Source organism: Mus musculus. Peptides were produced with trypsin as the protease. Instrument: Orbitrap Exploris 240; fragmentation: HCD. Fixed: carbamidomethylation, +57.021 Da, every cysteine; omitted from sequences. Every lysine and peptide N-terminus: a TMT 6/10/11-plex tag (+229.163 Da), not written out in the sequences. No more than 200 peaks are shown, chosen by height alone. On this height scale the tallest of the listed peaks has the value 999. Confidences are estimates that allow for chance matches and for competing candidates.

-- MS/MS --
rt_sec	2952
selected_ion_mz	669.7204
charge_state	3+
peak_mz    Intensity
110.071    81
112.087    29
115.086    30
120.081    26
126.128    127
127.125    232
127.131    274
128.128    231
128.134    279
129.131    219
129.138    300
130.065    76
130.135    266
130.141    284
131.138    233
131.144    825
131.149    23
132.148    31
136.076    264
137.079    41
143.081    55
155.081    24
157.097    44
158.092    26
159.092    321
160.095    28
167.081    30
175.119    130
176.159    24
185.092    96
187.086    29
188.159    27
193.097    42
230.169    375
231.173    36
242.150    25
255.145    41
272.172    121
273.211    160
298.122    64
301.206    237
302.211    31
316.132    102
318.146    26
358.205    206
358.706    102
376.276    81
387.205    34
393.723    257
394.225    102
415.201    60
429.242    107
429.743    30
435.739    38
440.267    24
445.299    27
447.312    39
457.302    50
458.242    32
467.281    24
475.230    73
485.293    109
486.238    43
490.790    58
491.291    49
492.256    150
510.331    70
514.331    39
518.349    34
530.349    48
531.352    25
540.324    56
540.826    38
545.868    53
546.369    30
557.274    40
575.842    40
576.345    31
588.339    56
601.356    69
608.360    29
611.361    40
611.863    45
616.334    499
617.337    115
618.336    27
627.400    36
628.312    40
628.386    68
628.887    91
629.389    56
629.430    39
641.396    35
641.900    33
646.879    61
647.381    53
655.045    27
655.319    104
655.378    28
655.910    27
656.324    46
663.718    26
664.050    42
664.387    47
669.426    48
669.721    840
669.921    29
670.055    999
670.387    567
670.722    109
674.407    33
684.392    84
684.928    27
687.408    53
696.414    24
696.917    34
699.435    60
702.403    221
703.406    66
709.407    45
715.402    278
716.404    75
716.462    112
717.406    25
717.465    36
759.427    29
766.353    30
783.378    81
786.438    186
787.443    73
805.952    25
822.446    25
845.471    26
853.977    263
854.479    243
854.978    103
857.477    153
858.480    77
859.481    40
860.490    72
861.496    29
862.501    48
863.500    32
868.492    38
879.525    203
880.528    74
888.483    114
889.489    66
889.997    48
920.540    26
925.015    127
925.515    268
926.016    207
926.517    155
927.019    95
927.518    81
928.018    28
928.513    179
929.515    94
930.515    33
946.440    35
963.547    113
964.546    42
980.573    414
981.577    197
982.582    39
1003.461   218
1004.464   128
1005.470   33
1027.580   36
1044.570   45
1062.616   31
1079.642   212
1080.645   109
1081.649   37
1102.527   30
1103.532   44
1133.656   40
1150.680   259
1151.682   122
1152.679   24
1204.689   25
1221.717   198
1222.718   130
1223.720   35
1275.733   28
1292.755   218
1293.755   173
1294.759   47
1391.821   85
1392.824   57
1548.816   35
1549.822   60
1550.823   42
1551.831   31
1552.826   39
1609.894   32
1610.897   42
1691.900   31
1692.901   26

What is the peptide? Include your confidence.
  APSMVAAAVTYSKPR: 0.99

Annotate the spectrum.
{"670.055": "parent(3+) isotope", "669.721": "parent(3+)", "131.144": "tag reporter", "670.387": "parent(3+) 2nd isotope", "616.334": "b4", "980.573": "y6", "230.169": "intact tag", "129.138": "tag reporter", "130.141": "tag reporter", "128.134": "tag reporter", "715.402": "b5", "127.131": "tag reporter", "130.135": "tag reporter", "136.076": "imm Y", "853.977": "y14(2+)", "1150.680": "y8", "854.479": "y14(2+) isotope", "301.206": "b1", "131.138": "tag reporter", "127.125": "tag reporter", "128.128": "tag reporter", "129.131": "tag reporter", "1292.755": "y10", "1079.642": "y7", "879.525": "y5", "1221.717": "y9", "981.577": "y6 isotope", "786.438": "b6", "928.513": "b8", "1293.755": "y10 isotope", "273.211": "a1", "857.477": "b7", "175.119": "y1", "1222.718": "y9 isotope", "126.128": "tag reporter", "1151.682": "y8 isotope", "272.172": "y2", "617.337": "b4 isotope", "963.547": "y6-17", "716.462": "y4", "485.293": "b3", "1080.645": "y7 isotope", "670.722": "parent(3+) 3rd isotope", "854.978": "y14(2+) 2nd isotope", "316.132": "int PSM", "185.092": "int PS", "929.515": "b8 isotope", "1391.821": "y11", "858.480": "b7 isotope", "716.404": "b5 isotope", "880.528": "y5 isotope", "787.443": "b6 isotope", "298.122": "int PSM-18", "646.879": "y10(2+)", "415.201": "int PSMV", "699.435": "y4-17", "490.790": "y6(2+)", "1392.824": "y11 isotope", "540.324": "y7(2+)", "588.339": "a4", "143.081": "int AA", "687.408": "y11-18(2+)", "647.381": "y10(2+) isotope", "457.302": "a3", "491.291": "y6(2+) isotope", "862.501": "y5-17", "664.387": "parent-17(3+) isotope", "1294.759": "y10 2nd isotope", "709.407": "int TYSK", "611.863": "y9(2+) isotope", "157.097": "int PS-28", "486.238": "int PSMVA", "664.050": "parent-17(3+)", "1610.897": "y13 isotope", "964.546": "y6-17 isotope", "255.145": "y2-17", "137.079": "imm Y isotope", "557.274": "int PSMVAA", "611.361": "y9(2+)", "1133.656": "y8-17", "859.481": "b7 2nd isotope", "575.842": "y8(2+)", "982.582": "y6 2nd isotope", "629.430": "y3", "540.826": "y7(2+) isotope", "868.492": "b13(2+)", "1081.649": "y7 2nd isotope", "717.465": "y4 isotope", "1027.580": "b9", "231.173": "intact tag isotope", "1223.720": "y9 2nd isotope", "696.917": "y11(2+) isotope", "930.515": "b8 2nd isotope", "863.500": "y5-17 isotope", "1609.894": "y13", "576.345": "y8(2+) isotope", "132.148": "tag reporter isotope", "302.211": "b1 isotope", "1062.616": "y7-17", "115.086": "int AA-28", "167.081": "int PS-18", "608.360": "int YSK", "112.087": "imm R-17", "1275.733": "y10-17", "618.336": "b4 2nd isotope", "445.299": "int SK", "663.718": "parent-18(3+)", "845.471": "y14-17(2+)", "318.146": "int SMV", "158.092": "y1-17", "1204.689": "y9-17", "717.406": "b5 2nd isotope", "242.150": "int VAA", "1152.679": "y8 2nd isotope", "467.281": "b3-18", "696.414": "y11(2+)", "440.267": "y5(2+)", "131.149": "tag reporter"}

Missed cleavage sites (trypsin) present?
It has none.

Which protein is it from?
ATP synthase F(0) complex subunit g, mitochondrial (Atp5mg, Q9CPQ8), residues 12 to 26.

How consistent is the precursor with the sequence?
The calculated value is m/z 669.7202, and the resulting error is +0.3 ppm.

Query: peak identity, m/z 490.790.
The ion at m/z 490.790 is y6(2+), corresponding to the last 6 residues (TYSKPR), charge 2+.